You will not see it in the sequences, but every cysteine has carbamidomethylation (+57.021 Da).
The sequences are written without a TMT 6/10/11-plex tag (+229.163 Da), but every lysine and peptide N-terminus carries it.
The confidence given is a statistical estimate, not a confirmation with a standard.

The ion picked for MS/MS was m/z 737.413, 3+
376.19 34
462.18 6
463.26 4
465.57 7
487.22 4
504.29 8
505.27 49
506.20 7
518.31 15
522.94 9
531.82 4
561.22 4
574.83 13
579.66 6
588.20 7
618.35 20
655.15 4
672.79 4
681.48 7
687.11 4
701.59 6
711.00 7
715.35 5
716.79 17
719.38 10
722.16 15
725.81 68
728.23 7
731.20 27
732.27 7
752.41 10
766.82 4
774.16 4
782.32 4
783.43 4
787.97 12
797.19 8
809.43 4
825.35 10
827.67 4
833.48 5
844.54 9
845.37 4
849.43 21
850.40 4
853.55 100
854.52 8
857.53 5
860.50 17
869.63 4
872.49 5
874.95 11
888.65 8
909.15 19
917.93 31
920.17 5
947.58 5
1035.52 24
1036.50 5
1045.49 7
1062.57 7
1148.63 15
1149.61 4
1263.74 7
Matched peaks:
- y1, 376.19
- y2-18, 487.22
- y2, 505.27
- b6^2, 518.31
- y7-18^2, 522.94
- y7^2, 531.82
- b7^2, 574.83
- y8^2, 588.20
- y3, 618.35
- y9^2, 681.48
- y4-17, 715.35
- b4-17, 719.38
- b11-18^2, 787.97
- b11^2, 797.19
- y5, 833.48
- b12-18^2 or y12-17^2, 844.54
- b5, 849.43
- b5 13C, 850.40
- b12^2, 853.55
- b13^2, 917.93
- y6, 947.58
- b6, 1035.52
- b6 13C, 1036.50
- y7-17, 1045.49
- y7, 1062.57
- b7, 1148.63
- b7 13C, 1149.61
- b8, 1263.74
What it could be:
1. YLETLWLDNTNLEK | fairly high, 90%
PTMs: only the fixed ones; Formula: C96[13C]8H162N20[15N]2O30; Share of listed intensity explained: 57%; Backbone bonds with an ion: 8 of 13; Protein: Chondroadherin (CHAD, O15335); Neutral mass: 2209.217 Da

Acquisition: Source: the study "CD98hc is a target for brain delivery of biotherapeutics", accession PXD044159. Organism of origin: Homo sapiens. Proteins were proteolysed with trypsin. Recorded with CID fragmentation (instrument: Orbitrap Fusion). Low-resolution MS/MS; allow 0.5 m/z on fragment masses.